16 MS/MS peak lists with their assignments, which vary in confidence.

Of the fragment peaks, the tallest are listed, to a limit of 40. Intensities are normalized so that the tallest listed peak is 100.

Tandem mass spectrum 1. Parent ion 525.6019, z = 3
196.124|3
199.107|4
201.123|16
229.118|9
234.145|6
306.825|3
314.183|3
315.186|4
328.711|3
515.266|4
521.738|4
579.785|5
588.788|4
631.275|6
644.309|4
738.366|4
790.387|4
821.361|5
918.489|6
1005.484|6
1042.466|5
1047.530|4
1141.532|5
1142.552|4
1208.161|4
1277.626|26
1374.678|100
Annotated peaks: y2 (234.145); y7 (790.387); y8 (918.489); y9 (1047.530); y10++ (588.788); y11 (1277.626); y12 (1374.678); y13++ (738.366); b2 (201.123); y9-H2O++ (515.266); y10-H2O++ (579.785); int(TP) (199.107)
Best match: VTPTEEKEQEAVSK
Estimated probability: 99%
Calculated mass: 1573.7835 Da | From protein: Actin-related protein 4 (ARP4, P80428) | Location: 337-350

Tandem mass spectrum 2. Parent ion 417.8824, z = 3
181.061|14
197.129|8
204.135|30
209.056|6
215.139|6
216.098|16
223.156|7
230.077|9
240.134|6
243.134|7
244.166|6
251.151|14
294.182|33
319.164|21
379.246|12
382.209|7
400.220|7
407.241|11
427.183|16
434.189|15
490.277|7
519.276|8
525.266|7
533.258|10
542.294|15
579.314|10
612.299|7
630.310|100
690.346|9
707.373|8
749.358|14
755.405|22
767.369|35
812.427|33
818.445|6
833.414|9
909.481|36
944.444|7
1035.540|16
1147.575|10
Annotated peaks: y2 (204.135); y3 (319.164); y4 (434.189); y5 (533.258); y6 (630.310); y7 (767.369); b2 (216.098); b8 (818.445); y6-H2O (612.299); y7-H2O (749.358); y11-NH3 (1147.575); int(PV) (197.129); int(IH-CO) (223.156); int(IH) (251.151); int(GVIH) (407.241); int(PVDD) (427.183)
Best match: SQGVIHPVDDGK
Estimated probability: 99%
Calculated mass: 1250.6255 Da | From protein: Probable mannosyltransferase KTR3 (KTR3, P38130) | Location: 73-84

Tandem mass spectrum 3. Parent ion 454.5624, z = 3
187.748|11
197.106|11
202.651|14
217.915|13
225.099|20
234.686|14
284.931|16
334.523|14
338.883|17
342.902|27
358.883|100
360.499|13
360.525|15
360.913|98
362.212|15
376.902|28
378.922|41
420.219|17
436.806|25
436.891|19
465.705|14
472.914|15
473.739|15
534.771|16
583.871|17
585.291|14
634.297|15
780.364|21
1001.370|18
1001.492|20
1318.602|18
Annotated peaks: y8++ (473.739); b8++ (465.705)
Best match: KTGETM(ox)EHIATK
Estimated probability: 60%
Close rivals: other (40%)

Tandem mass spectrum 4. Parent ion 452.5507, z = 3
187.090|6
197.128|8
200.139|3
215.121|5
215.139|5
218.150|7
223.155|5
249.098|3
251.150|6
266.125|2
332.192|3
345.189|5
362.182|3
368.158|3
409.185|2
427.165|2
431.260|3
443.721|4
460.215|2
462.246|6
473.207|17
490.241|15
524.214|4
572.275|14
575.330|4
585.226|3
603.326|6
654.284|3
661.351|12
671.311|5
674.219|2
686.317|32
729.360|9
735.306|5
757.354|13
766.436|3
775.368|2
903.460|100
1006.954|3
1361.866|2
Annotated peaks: y3 (409.185); y4 (524.214); y6 (735.306); y6++ (368.158); y3-CH4SO (345.189); y4-CH4SO (460.215); y6-CH4SO (671.311); b4-H2O (490.241); b5-H2O (603.326); a2 (215.139)
Best match: ELQHLPNDSM(ox)R
Estimated probability: 90%
Calculated mass: 1354.6299 Da | From protein: Exocyst complex component SEC5 (SEC5, P89102) | Location: 91-101

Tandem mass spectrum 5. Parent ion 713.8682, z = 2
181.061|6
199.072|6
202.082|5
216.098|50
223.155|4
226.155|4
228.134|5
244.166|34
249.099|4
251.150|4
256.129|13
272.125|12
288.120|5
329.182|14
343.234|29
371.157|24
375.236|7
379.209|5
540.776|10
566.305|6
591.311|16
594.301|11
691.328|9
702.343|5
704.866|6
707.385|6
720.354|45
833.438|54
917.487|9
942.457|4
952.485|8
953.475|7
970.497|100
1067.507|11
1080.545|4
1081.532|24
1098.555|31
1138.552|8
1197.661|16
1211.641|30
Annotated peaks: y3 (375.236); y5 (591.311); y6 (720.354); y7 (833.438); y8 (970.497); y9 (1098.555); y10 (1211.641); b2 (216.098); b3 (329.182); b5 (594.301); b6 (707.385); y6-H2O (702.343); y8-H2O (952.485); y8-NH3 (953.475); y9-H2O (1080.545); y9-NH3 (1081.532); y9-H2O++ (540.776); b2-NH3 (199.072); a5 (566.305); precursor-H2O++ (704.866); int(HI-CO) (223.155); int(HI) (251.150); int(LQH) (379.209)
Best match: SQLQHIESEISR
Estimated probability: 99%
Calculated mass: 1425.7212 Da | From protein: DNA repair protein RAD50 (RAD50, P12753) | Location: 1036-1047

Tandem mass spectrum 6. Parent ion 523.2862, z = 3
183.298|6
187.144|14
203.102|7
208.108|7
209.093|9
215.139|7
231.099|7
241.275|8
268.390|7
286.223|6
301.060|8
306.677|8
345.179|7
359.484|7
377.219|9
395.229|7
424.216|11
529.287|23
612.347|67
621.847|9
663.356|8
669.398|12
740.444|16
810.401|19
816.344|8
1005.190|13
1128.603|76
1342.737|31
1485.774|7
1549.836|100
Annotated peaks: y5++ (306.677); y6 (740.444); y9++ (529.287); y10 (1128.603); y12 (1342.737); y12-NH3++ (663.356); b2-H2O (208.108); b2-NH3 (209.093); b8-H2O (810.401); int(TI-CO) (187.144); int(TT) (203.102); int(TI) (215.139); int(TDK) (345.179)
Best match: QPTIATTDKPDRPK
Estimated probability: 90%
Calculated mass: 1566.8366 Da | From protein: Trafficking protein particle complex subunit 23 (TRS23, Q03784) | Location: 152-165

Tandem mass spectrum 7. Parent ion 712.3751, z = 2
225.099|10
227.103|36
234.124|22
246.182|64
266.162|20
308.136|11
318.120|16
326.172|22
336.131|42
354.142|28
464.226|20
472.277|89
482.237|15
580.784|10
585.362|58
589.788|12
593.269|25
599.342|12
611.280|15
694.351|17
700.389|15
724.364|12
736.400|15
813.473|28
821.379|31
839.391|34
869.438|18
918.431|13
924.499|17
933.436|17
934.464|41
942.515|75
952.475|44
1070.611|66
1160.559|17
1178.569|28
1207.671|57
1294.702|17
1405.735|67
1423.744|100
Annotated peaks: y2 (246.182); y4 (472.277); y5 (585.362); y6 (700.389); y7 (813.473); y8 (942.515); y9 (1070.611); y10 (1207.671); y11 (1294.702); b3 (354.142); b4 (482.237); b5 (611.280); b6 (724.364); b7 (839.391); b8 (952.475); b10 (1178.569); b10++ (589.788); y8-H2O (924.499); b3-H2O (336.131); b4-H2O (464.226); b5-H2O (593.269); b7-H2O (821.379); b8-H2O (934.464); b10-H2O (1160.559); b10-H2O++ (580.784); precursor (1423.744); int(SH) (225.099); int(PE) (227.103); int(HK) (266.162); int(DLP) (326.172)
Best match: ESHKELDLPEVK
Estimated probability: 99%
Calculated mass: 1422.7355 Da | From protein: DNA-directed RNA polymerase I subunit RPA43 (RPA43, P46669) | Location: 290-301

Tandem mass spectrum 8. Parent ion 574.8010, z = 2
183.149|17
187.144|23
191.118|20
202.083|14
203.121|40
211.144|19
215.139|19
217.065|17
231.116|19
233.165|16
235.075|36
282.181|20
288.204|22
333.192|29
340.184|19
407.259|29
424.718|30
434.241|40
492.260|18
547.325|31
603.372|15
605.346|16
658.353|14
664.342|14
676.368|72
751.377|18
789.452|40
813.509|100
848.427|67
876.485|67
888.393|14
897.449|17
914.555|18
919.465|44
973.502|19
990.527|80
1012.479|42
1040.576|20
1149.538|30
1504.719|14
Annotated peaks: y2 (333.192); y3 (434.241); y4 (547.325); y5 (676.368); y6 (789.452); y7 (876.485); y8 (990.527); y5-H2O (658.353); y8-NH3 (973.502)
Best match: SANSLEITWK
Estimated probability: 99%
Calculated mass: 1147.5873 Da | From protein: Cell morphogenesis protein PAG1 (TAO3, P40468) | Location: 1971-1980

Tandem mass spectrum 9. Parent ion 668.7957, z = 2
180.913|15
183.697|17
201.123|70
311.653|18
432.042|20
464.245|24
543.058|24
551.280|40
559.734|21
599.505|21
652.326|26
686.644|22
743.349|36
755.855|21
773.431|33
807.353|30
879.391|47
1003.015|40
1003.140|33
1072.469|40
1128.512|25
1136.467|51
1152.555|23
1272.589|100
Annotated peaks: y6 (807.353); y9 (1136.467); b2 (201.123); y6-CH4SO (743.349); y9-CH4SO (1072.469); y9-H2O++ (559.734)
Best match: TVEEAHDFNM(ox)K
Estimated probability: 60%
Close rivals: other (40%)

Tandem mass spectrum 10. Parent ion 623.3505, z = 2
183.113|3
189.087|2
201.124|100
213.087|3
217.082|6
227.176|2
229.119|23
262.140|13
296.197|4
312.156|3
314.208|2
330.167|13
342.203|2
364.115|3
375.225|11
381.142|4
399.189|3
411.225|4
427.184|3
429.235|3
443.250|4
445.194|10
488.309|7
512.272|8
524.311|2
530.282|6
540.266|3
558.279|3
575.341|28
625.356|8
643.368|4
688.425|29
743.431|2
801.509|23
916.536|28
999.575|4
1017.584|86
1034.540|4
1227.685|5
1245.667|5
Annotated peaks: y2 (262.140); y3 (375.225); y4 (488.309); y5 (575.341); y6 (688.425); y7 (801.509); y8 (916.536); y9 (1017.584); b2 (229.119); b3 (330.167); b4 (445.194); b5 (558.279); y9-H2O (999.575); b3-H2O (312.156); b4-H2O (427.184); b5-H2O (540.266); a2 (201.124); a5 (530.282); int(TD-CO) (189.087); int(TD) (217.082); int(LL) (227.176); int(LLS-H2O) (296.197); int(LLS) (314.208); int(DLL) (342.203); int(DLLS) (429.235); int(ITDL) (443.250)
Best match: DITDLLSIIDK
Estimated probability: 99%
Calculated mass: 1244.6864 Da | From protein: Midasin (MDN1, Q12019) | Location: 907-917

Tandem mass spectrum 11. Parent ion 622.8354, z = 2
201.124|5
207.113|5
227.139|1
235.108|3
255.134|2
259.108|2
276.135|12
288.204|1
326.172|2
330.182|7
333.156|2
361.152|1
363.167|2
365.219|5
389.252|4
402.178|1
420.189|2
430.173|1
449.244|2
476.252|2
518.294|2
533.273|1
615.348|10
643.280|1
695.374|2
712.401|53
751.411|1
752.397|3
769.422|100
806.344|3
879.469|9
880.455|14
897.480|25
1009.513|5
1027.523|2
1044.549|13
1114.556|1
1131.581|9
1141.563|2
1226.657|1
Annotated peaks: y2 (288.204); y3 (389.252); y4 (518.294); y5 (615.348); y6 (712.401); y7 (769.422); y8 (897.480); y8++ (449.244); y9 (1044.549); y10 (1131.581); b2 (201.124); b4 (476.252); b5 (533.273); y6-NH3 (695.374); y7-H2O (751.411); y7-NH3 (752.397); y8-H2O (879.469); y8-NH3 (880.455); y9-NH3 (1027.523); y10-NH3 (1114.556); b3-H2O (330.182); int(SF-CO) (207.113); int(SF) (235.108); int(FQ) (276.135); int(FQG) (333.156); int(SFQ) (363.167); int(SFQG) (420.189)
Best match: LSFQGPPETLR
Estimated probability: 99%
Calculated mass: 1243.6561 Da | From protein: Eukaryotic translation initiation factor 3 subunit C (NIP1, P32497) | Location: 662-672

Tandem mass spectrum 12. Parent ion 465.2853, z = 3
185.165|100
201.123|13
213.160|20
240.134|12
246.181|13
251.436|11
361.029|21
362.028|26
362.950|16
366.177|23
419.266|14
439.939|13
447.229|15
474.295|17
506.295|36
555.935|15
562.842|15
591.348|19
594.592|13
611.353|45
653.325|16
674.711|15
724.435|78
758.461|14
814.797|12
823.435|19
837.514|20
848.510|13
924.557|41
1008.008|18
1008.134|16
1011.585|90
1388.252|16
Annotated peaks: y2 (246.181); y4 (474.295); y5 (611.353); y6 (724.435); y7 (837.514); y7++ (419.266); y8 (924.557); y9 (1011.585); y9++ (506.295); y10++ (562.842); y11++ (591.348); b2 (213.160); a2 (185.165); int(LS) (201.123); int(LHD) (366.177)
Best match: VLGLSSILHDIVK
Estimated probability: 99%
Calculated mass: 1392.8341 Da | From protein: AP-2 complex subunit beta (APL1, P27351) | Location: 165-177

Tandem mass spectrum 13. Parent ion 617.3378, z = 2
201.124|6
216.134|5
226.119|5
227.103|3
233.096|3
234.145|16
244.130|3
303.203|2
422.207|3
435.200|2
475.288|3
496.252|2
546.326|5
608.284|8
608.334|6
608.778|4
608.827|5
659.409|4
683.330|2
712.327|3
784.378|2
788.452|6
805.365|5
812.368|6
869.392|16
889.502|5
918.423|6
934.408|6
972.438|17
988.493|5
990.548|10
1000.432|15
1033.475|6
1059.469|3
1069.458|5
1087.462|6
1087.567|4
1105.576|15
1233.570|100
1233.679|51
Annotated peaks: y3 (303.203); y5 (475.288); y6 (546.326); y7 (659.409); y8 (788.452); y9 (889.502); y10 (990.548); y11 (1105.576); b2 (244.130); b10 (988.493); b11 (1087.567); b2-H2O (226.119); b2-NH3 (227.103); b8-NH3++ (422.207); a2 (216.134); precursor-H2O++ (608.334); precursor-NH3++ (608.827)
Best match: KDTTELATAGVK
Estimated probability: 99%
Calculated mass: 1232.6612 Da | From protein: GTPase-activating protein GYP7 (GYP7, P48365) | Location: 219-230

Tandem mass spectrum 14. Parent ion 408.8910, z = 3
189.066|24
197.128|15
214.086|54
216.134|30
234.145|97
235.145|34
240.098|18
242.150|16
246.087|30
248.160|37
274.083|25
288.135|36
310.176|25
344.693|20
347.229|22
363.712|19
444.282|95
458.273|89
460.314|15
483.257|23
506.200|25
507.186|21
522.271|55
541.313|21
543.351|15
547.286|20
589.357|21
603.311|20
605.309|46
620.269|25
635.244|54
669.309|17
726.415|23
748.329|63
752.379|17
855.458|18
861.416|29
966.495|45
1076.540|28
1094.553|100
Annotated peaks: y2 (234.145); y3 (347.229); y4 (460.314); y5 (589.357); y6 (726.415); y6++ (363.712); y7 (855.458); b2 (242.150); y2-H2O (216.134); y8-NH3 (966.495); y8-H2O++ (483.257); y9-NH3 (1094.553); y9-H2O++ (547.286); b6-NH3 (748.329); b7-NH3 (861.416)
Best match: LQQEHELISK
Estimated probability: 99%
Calculated mass: 1223.6510 Da | From protein: Probable ATP-dependent kinase TDA10 (TDA10, P42938) | Location: 222-231

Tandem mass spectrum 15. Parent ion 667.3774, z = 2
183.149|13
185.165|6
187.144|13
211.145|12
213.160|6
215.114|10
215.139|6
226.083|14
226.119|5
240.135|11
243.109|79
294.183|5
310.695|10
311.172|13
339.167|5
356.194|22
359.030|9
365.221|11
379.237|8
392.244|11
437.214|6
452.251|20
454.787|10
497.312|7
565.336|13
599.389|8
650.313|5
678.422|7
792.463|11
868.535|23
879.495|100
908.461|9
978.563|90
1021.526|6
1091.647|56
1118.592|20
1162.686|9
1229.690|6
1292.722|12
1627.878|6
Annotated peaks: y2 (294.183); y3 (365.221); y4 (452.251); y5 (565.336); y6 (678.422); y7 (792.463); y8 (879.495); y9 (978.563); y10 (1091.647); y11 (1162.686); b3 (243.109); b4 (356.194); b3-NH3 (226.083); b4-NH3 (339.167); a3 (215.114); int(LV-CO) (185.165); int(LV) (213.160)
Best match: NGALVSNILSAFK
Estimated probability: 99%
Calculated mass: 1332.7402 Da | From protein: Nucleoporin NUP192 (NUP192, P47054) | Location: 137-149

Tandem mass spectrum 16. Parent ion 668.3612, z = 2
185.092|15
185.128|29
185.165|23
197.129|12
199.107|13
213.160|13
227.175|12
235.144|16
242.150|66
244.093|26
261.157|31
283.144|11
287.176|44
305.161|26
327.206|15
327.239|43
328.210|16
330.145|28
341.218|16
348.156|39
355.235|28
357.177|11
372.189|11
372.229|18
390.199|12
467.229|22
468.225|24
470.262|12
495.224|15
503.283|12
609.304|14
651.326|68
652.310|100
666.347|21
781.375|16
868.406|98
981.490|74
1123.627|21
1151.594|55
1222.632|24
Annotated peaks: y2 (261.157); y3 (390.199); y4 (503.283); y5 (666.347); y6 (781.375); y7 (868.406); y8 (981.490); y10 (1151.594); y11 (1222.632); b2 (185.128); b3 (242.150); b4 (355.235); y3-H2O (372.189); a4 (327.239); int(LI) (227.175); int(EN) (244.093); int(LEN) (357.177)
Best match: LAGLISDYLENK
Estimated probability: 99%
Calculated mass: 1334.7082 Da | From protein: Regulator of drug sensitivity 1 (RDS1, P25611) | Location: 588-599

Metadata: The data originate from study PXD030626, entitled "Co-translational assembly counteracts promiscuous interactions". In terms of species, the sample is from Saccharomyces cerevisiae. The study asks whether structural motifs in yeast nucleoporins drive co-translational assembly of nuclear pore subcomplexes. Quantitative mass spectrometry of StrepII-tagged Nsp1 pull-downs compared complex composition between Nup57 wild-type and Nup57 mutant strains (alpha-beta domain deletion and CCS1 chimeras with Nup82). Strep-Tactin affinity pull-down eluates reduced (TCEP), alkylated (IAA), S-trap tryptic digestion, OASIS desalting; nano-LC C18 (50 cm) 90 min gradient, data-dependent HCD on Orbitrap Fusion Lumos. Proteolysis was carried out with trypsin. Analysis was carried out on Orbitrap Fusion Lumos. Processing: isotope clusters collapsed and converted to charge 1; other peaks left as measured.